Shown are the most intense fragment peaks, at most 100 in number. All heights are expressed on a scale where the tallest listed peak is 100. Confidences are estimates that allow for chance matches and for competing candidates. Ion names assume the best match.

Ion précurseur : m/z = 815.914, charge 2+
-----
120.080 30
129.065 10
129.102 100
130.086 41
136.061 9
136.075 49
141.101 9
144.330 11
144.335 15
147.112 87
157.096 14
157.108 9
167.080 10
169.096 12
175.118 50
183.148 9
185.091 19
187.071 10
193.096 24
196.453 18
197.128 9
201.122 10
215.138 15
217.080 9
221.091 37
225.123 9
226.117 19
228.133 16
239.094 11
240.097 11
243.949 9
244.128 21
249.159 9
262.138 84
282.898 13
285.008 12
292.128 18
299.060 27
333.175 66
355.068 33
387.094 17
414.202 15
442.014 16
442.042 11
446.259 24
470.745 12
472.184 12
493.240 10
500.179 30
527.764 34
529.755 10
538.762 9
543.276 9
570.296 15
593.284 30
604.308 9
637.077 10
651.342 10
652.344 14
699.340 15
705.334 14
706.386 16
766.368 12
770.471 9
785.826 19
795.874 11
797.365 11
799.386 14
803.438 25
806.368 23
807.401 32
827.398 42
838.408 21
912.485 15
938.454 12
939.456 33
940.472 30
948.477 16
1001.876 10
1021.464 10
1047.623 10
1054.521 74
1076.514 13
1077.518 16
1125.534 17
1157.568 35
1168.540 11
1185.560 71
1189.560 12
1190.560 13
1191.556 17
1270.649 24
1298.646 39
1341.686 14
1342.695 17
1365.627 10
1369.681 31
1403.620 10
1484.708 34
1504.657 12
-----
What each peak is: y1+ +K 147.112, y2+ +D 262.138, y3+ +A 333.175, y4+ +L 446.259, y10+ 1190.560, b5+ 570.296, b6+ +E 699.340, b7+ +Q 827.398, b7++ 414.202, b8+ +L 940.472, b8++ 470.745, b9+ +N 1054.521, b9++ 527.764, b10+ +M 1185.560, b10++ 593.284, b11+ +L 1298.646, b12+ +A 1369.681, b13+ +D 1484.708, y1-H2O+ 129.102, y1-NH3+ 130.086, y2-H2O+ 244.128, b10-NH3+ 1168.540, a8+ 912.485, a10+ 1157.568, a11+ 1270.649, a12+ 1341.686, prec-NH3++ 807.401, y10+ iso1 1191.556, a12+ iso1 1342.695
Peptide call: RGLNEEQLNMLADK (prob. 99%)
Modified residues: none; Elemental formula: C67H115N21O24S; Intensity explained: 49%; Bonds covered: 10 of 13; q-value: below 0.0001; Source protein: Signal transducer and activator of transcription (STAT1, A0A671XHP9); Residues: 508-521; Taxon: Sparus aurata; Residues whose order the peaks leave open: R1-N4

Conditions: Sample origin: Sparus aurata. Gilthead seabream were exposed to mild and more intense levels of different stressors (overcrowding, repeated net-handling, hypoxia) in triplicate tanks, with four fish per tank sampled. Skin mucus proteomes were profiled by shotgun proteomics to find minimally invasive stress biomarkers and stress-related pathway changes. Conditions of this sample: material: skin mucus; treatment: hypoxia. Enzymatic digestion was performed using trypsin. Mass spectrometer used: Q Exactive.